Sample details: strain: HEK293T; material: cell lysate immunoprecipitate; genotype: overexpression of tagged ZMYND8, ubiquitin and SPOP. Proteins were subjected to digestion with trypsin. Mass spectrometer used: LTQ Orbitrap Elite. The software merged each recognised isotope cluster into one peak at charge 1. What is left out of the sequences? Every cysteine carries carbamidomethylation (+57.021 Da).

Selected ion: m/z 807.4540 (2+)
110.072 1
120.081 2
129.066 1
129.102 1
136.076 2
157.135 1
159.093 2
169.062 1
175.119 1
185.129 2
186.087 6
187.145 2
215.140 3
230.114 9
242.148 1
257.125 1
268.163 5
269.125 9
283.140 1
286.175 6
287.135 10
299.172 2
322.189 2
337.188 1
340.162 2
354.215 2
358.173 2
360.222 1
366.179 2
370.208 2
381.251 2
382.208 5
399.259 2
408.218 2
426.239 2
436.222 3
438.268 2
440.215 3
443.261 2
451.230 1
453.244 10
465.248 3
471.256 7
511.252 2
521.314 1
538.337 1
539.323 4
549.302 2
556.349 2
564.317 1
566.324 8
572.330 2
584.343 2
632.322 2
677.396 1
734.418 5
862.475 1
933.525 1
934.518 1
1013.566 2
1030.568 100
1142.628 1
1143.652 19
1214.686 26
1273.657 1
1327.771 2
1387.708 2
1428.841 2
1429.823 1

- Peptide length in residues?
  15 residues long.

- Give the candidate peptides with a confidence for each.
  * GQTIALPAQGLIEFR (0.99)

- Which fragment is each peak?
  175.119 [y1]; 322.189 [y2]; 451.230 [y3]; 564.317 [y4]; 677.396 [y5]; 734.418 [y6]; 862.475 [y7]; 933.525 [y8]; 1030.568 [y9]; 1143.652 [y10]; 572.330 [y10(2+)]; 1214.686 [y11]; 1327.771 [y12]; 1428.841 [y13]; 186.087 [b2]; 287.135 [b3]; 471.256 [b5]; 584.343 [b6]; 169.062 [b2-NH3]; 269.125 [b3-H2O]; 382.208 [b4-H2O]; 453.244 [b5-H2O]; 566.324 [b6-H2O]; 443.261 [a5]; 556.349 [a6]; 157.135 [internal-IA-CO]; 185.129 [internal-IA]; 187.145 [internal-TI-CO]; 215.140 [internal-TI]; 230.114 [internal-QT]; 257.125 [internal-AQG]; 268.163 [internal-TIA-H2O]; 286.175 [internal-TIA]; 299.172 [internal-QGL]; 370.208 [internal-AQGL]; 399.259 [internal-TIAL]; 120.081 [imm F]

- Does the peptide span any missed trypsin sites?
  None present.

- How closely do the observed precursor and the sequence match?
  Compared with the calculated m/z (807.4541), the error amounts to -0.2 ppm.

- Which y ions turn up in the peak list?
  y1, y2, y3, y4, y5, y6, y7, y8, y9, y10, y11, y12 and y13.

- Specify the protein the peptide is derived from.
  Transcriptional regulator protein Pur-beta (PURB, Q96QR8), residues 169 to 183 (other genes whose proteins hold it: 1).